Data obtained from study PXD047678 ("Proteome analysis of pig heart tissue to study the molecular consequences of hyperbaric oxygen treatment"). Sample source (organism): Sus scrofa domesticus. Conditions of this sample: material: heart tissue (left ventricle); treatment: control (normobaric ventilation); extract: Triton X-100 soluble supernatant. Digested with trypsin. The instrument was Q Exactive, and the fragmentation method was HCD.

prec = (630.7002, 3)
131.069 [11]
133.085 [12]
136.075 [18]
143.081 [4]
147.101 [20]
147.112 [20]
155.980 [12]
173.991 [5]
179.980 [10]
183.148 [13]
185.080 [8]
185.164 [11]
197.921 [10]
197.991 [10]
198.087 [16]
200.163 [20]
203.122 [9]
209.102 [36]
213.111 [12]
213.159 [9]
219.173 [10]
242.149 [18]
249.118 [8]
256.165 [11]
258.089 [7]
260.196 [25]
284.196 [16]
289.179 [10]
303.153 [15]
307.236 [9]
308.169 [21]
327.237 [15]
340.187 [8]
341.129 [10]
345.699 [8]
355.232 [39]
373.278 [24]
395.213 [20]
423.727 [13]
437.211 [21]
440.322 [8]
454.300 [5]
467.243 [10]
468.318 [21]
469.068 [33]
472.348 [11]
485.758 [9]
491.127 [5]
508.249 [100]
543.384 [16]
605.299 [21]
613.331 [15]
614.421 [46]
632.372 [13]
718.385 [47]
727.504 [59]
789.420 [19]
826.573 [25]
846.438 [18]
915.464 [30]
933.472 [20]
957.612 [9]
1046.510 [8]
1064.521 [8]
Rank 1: AHVEAPIAGSMVLAAVLLK (prob. 99%)
Theoretical neutral mass: 1889.0808 Da; Residues the ladder does not order: A1-H2
Peak annotations: int. AA at 143.081, y1 at 147.112, int. VL-CO at 185.164, b2 at 209.102, int. VL at 213.159, int. IAG at 242.149, int. LAA at 256.165, y2 at 260.196, int. VLA at 284.196, b6++ at 303.153, b3 at 308.169, int. VLAA at 355.232, y3 at 373.278, b8++ at 395.213, b9++ at 423.727, b4 at 437.211, b10++ at 467.243, y4 at 472.348, b5 at 508.249, y5 at 543.384, b6 at 605.299, y6 at 614.421, b7 at 718.385, y7 at 727.504, b8 at 789.420, y8 at 826.573, b9 at 846.438, b10-H2O at 915.464, b10 at 933.472, y9 at 957.612, b11-H2O at 1046.510, b11 at 1064.521